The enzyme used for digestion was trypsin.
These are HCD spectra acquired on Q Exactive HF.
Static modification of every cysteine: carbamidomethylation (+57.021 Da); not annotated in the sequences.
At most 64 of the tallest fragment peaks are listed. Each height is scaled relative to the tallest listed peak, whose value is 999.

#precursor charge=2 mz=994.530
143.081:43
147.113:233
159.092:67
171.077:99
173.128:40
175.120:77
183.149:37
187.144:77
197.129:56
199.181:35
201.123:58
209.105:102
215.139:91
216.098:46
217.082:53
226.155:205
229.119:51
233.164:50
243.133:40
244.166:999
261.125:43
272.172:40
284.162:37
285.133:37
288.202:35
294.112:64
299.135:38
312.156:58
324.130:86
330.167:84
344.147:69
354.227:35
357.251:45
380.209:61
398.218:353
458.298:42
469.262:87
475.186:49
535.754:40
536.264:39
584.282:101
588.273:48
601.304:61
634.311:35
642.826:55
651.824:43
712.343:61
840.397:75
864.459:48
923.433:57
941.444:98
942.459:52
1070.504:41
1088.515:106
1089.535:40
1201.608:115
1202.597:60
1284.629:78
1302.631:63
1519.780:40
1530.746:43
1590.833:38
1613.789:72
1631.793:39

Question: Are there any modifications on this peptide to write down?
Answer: None to report.

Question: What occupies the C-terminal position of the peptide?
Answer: The residue is lysine (K).

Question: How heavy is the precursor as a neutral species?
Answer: The value is 1987.045 Da, the product of (m/z − 1.00728) and 2.

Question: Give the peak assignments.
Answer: 244.166 [y2]; 398.218 [b3]; 147.113 [y1]; 226.155 [y2-H2O]; 1201.608 [b10]; 1088.515 [b9]; 209.105 [internal-HA]; 584.282 [b5]; 941.444 [b8]; 215.139 [internal-LT]; 469.262 [b4]; 324.130 [internal-HAD]; 330.167 [internal-TLD]; 1284.629 [b11-H2O]; 187.144 [internal-LT-CO]; 840.397 [b7]; 1613.789 [b14-H2O]; 1302.631 [b11]; 712.343 [b6]; 601.304 [b10++]; 380.209 [b3-H2O]; 312.156 [internal-TLD-H2O]; 201.123 [internal-LD-CO]; 923.433 [b8-H2O]; 197.129 [internal-LT-H2O]; 642.826 [b11-H2O++]; 217.082 [internal-DT]; 229.119 [internal-LD]; 233.164 [a2]; 864.459 [y15++]; 357.251 [y3]; 651.824 [b11++]; 1530.746 [b13]; 458.298 [y4]; 1070.504 [b9-H2O]; 1519.780 [y13]; 535.754 [b9-H2O++]; 1631.793 [b14]; 1590.833 [y14]; 285.133 [internal-FH]

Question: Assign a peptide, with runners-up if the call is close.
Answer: LFHADQQTFLTLDTIPK, probability 0.99

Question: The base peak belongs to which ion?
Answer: The peak at m/z 244.166 is y2: the last 2 residues (PK), charge 1+.

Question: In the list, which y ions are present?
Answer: y1, y2, y3, y4, y13, y14 and y15.